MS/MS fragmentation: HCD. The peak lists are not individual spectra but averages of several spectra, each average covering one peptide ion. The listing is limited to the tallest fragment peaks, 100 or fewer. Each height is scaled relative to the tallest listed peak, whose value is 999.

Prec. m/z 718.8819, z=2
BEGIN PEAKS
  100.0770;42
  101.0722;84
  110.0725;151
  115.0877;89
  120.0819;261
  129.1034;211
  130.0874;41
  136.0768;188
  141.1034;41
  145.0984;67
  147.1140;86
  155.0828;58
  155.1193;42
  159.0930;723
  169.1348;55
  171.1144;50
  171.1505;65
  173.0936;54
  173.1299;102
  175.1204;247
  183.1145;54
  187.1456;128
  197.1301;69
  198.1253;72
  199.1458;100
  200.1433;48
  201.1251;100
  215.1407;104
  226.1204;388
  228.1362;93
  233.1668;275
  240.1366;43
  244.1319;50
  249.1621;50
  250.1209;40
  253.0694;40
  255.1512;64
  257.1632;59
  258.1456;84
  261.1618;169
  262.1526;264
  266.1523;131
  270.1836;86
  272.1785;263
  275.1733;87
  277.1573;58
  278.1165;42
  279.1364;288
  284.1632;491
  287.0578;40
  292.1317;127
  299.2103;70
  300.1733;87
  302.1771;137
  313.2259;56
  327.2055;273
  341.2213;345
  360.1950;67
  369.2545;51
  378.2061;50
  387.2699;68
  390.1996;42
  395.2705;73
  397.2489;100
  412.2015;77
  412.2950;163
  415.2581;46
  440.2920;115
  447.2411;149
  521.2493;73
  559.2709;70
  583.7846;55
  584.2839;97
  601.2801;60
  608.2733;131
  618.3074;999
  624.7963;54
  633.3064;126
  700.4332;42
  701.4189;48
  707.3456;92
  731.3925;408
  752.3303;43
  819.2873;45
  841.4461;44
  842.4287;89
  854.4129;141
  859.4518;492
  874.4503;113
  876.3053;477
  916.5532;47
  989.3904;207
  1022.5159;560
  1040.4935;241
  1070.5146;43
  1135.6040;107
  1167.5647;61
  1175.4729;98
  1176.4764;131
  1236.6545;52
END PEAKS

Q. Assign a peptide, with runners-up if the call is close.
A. LSTLYQLPSMQR (prob. 99%)

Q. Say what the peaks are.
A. 618.3074 (y5), 1022.5159 (y8), 859.4518 (y7), 284.1632 (b3-H2O), 731.3925 (y6), 175.1204 (y1), 136.0768 (Y immonium), 302.1771 (b3), 1135.6040 (y9), 173.1299 (a2), 201.1251 (b2), 397.2489 (b4-H2O), 842.4287 (y7-NH3), 101.0722 (Q immonium), 521.2493 (y4), 360.1950 (internal TLY-H2O), 601.2801 (y5-NH3), 183.1145 (b2-H2O), 1236.6545 (y10), 378.2061 (internal TLY), 415.2581 (b4), 841.4461 (y7-H2O)

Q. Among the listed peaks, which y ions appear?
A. y1, y4, y5, y6, y7, y8, y9 and y10.

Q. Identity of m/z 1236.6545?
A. Assignment for m/z 1236.6545: y10, i.e. the last 10 residues (TLYQLPSMQR), charge 1+.